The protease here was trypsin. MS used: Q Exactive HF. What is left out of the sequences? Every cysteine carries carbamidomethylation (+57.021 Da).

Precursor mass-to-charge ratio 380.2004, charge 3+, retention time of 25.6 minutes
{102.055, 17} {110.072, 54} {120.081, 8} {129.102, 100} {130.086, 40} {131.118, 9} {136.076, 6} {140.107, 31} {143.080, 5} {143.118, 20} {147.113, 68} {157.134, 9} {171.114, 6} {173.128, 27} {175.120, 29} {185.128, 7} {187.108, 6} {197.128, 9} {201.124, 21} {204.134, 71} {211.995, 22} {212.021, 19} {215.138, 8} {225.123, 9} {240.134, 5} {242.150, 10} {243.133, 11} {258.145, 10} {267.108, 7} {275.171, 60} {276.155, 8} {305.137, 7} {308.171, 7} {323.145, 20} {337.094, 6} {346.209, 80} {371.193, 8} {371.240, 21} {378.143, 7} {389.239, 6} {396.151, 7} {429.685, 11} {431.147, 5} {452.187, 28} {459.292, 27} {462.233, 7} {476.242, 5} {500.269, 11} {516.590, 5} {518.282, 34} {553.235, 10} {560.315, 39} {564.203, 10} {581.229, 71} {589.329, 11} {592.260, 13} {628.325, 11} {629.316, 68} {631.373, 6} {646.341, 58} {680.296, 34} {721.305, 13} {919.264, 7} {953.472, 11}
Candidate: ANHEEVLAAGK (99%)
Mods: none; Monoisotopic mass: 1137.5778 Da; Error: +1.3 ppm; Intensity explained: 54%; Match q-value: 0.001; Order not fixed by the main ion series: A1-H3
Ions assigned: {"129.10": "y1-H2O", "346.21": "y4", "204.13": "y2", "581.23": "b5", "147.11": "y1", "275.17": "y3", "110.07": "H immonium", "130.09": "y1-NH3", "680.30": "b6", "452.19": "b4", "459.29": "y5", "323.15": "b3", "102.06": "E immonium", "258.15": "y3-NH3", "553.24": "a5", "564.20": "b5-NH3", "157.13": "int LA-CO", "185.13": "int LA", "305.14": "b3-H2O", "267.11": "int HE", "396.15": "int HEE", "187.11": "y2-NH3", "143.08": "int AA"}